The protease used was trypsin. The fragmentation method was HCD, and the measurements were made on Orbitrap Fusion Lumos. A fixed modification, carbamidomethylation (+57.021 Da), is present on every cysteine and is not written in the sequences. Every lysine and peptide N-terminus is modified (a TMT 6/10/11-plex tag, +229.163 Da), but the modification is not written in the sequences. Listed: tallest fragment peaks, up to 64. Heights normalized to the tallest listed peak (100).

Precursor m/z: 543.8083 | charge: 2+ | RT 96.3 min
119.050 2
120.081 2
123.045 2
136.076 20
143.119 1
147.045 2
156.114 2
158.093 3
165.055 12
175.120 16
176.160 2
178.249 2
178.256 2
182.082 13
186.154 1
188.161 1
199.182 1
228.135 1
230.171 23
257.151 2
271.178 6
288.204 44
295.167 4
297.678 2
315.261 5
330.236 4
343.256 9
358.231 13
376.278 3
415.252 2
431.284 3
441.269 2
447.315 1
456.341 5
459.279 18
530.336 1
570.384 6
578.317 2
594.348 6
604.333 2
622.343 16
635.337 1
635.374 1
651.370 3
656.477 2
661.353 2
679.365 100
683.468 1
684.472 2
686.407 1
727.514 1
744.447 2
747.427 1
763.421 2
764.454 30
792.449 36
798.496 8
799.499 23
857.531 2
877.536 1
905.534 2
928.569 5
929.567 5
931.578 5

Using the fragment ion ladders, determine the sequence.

Taking the precursor at m/z 543.8083 with its charge of 2+, we get a neutral mass of 1085.602 Da.

Beginning at a proton (1.007), read the b ions from the N-terminus:
b1 358.231: +357.224 = Q with the terminal +229.16
b2 459.279: +101.048 = T
b3 622.343: +163.064 = Y
b4 679.365: +57.022 = G
b5 792.449: +113.084 = L/I
b6 905.534: +113.085 = L/I
From the last b ion to the whole peptide (MH+, less water): 163.06 = Y

The spectrum matches QTYGLIY, whose calculated mass is 1085.596 Da. Note that the steps do not separate L from I.

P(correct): 0.99
Fragment matches:
679.365	b_4
792.449	b_5
764.454	a_5
230.171	cleaved tag
136.076	Y immonium
459.279	b_2
622.343	b_3
358.231	b_1
182.082	y_1
594.348	a_3
330.236	a_1
295.167	y_2
651.370	a_4
431.284	a_2
604.333	b_3-H2O
905.534	b_6
441.269	b_2-H2O
661.353	b_4-H2O
877.536	a_6